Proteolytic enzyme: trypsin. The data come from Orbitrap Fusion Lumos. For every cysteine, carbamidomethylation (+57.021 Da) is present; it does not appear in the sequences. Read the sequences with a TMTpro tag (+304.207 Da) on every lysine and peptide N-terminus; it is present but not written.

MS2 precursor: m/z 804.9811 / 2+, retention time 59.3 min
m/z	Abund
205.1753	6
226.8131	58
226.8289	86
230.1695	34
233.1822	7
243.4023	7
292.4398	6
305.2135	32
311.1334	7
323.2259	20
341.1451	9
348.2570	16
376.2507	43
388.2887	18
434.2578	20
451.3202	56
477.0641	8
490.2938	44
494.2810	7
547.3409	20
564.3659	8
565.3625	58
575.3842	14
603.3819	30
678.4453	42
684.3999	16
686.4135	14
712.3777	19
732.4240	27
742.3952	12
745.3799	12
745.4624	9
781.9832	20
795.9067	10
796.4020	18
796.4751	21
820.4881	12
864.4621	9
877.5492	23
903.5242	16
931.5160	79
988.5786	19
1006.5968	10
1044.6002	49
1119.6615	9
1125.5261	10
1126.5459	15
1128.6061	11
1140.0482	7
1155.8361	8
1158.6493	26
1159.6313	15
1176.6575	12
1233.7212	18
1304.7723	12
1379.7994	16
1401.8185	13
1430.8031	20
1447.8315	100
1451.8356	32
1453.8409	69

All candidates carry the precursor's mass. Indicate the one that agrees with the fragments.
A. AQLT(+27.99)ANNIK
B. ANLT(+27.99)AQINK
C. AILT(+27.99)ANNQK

Candidate B.

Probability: 90%
Peak identities:
ion	m/z
b6	931.5160
y2	565.3625
y1	451.3202
b7	1044.6002
b2	490.2938
b1	376.2507
y3	678.4453
whole tag	305.2135
b3	603.3819
b4	732.4240
b8	1158.6493
y5	877.5492
parent-NH3++	796.4751
y6-H2O	988.5786
y8	1233.7212
a6	903.5242
a1	348.2570
a3	575.3842
y6	1006.5968
y7	1119.6615